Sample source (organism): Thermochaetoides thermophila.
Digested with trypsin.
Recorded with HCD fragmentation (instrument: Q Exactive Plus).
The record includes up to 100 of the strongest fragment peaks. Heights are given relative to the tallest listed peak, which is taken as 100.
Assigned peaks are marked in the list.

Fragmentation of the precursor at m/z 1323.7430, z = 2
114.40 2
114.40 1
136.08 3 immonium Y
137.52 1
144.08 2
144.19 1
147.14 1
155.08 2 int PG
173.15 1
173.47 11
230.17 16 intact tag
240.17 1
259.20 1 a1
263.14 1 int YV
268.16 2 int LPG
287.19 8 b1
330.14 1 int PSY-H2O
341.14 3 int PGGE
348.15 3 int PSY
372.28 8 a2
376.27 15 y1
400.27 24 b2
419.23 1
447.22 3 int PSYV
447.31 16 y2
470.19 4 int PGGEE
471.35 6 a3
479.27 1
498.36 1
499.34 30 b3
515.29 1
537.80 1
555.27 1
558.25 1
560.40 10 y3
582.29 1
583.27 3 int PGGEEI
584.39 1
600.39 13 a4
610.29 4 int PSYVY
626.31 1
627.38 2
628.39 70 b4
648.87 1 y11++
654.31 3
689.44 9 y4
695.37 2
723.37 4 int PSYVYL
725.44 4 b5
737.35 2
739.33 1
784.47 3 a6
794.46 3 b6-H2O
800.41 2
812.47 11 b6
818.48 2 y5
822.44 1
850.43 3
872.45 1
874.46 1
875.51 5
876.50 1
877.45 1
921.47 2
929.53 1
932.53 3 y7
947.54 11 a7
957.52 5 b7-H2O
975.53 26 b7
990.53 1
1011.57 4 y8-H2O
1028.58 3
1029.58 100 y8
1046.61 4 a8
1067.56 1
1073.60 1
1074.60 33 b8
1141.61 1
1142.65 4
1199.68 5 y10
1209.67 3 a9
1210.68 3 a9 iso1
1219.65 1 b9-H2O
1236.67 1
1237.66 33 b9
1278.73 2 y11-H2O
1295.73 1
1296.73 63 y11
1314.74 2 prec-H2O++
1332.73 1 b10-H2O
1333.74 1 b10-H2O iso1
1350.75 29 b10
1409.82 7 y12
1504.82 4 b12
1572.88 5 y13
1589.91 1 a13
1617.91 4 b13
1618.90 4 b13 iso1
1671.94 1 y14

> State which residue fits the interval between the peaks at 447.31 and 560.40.
The interval measures 113.09 and matches leucine or isoleucine (L/I), residue mass 113.08.

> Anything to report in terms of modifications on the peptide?
Yep: a TMT 6/10/11-plex tag on the N-terminus and a TMT 6/10/11-plex tag on K21.

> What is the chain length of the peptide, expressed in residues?
Residues: 21.

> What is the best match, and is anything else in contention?
[+229.1629]-GLVEPSYVYLPGIPGGEEIAK[+229.1629]
Reliability: 0.99

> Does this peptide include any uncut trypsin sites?
It has none.

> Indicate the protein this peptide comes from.
Malate dehydrogenase (CTHT_0070260, G0SHJ7, Chaetomium thermophilum), residues 250 to 270.

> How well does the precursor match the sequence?
The calculated m/z comes out at 1323.7434, for an error of -0.3 ppm.

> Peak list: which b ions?
b1, b2, b3, b4, b5, b6, b7, b8, b9, b10, b12 and b13.